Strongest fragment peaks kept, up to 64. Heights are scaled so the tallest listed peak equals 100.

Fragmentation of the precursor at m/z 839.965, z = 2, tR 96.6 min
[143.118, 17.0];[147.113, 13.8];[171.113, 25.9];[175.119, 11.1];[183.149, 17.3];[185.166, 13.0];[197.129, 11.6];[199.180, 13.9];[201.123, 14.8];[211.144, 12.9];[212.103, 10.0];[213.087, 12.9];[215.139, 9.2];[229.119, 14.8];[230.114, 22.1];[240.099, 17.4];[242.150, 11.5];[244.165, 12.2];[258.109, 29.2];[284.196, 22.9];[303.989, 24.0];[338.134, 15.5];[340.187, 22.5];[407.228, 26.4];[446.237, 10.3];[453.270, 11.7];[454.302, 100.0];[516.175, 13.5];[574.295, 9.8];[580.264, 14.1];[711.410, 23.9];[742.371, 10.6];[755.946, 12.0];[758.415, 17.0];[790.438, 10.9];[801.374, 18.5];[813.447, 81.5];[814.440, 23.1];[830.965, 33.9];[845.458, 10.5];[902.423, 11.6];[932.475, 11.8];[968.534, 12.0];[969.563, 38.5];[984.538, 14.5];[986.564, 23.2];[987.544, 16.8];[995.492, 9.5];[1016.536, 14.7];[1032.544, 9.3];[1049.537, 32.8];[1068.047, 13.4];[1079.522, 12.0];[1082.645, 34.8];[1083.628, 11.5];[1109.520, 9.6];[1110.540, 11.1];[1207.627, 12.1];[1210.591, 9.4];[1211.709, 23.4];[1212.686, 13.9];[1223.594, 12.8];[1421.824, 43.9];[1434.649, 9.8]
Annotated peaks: 147.11: y1+ +K | 454.30: y4+ +PPI | 969.56: y9+ | 1082.65: y10+ +L | 1421.82: y13+ +PLE | 711.41: y13++ | 258.11: b2+ +QE | 240.10: b2-H2O+ | 338.13: b3-NH3+ | 580.26: b5-NH3+ | 1207.63: b11-H2O+ | 230.11: a2+ | 830.97: p-H2O++ | 340.19: internal EPL | 453.27: internal PLEL
Proposed peptide: QEPLELSSDLLPPIK [good, 90%]
Modifications: none; Calculated monoisotopic mass: 1677.9189 Da; Bonds covered: 5 of 14; Taxon: Bos taurus; Measured neutral mass: 1677.915 Da

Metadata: Sample organism: Bos taurus. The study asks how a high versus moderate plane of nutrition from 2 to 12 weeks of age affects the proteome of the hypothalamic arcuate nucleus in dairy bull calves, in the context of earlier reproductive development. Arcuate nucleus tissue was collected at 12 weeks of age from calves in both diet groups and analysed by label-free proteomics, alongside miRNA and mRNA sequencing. Sample conditions: material: hypothalamic arcuate nucleus. Proteins were proteolysed with trypsin. Mass spectrometer: Q Exactive HF. Fragmentation method: HCD.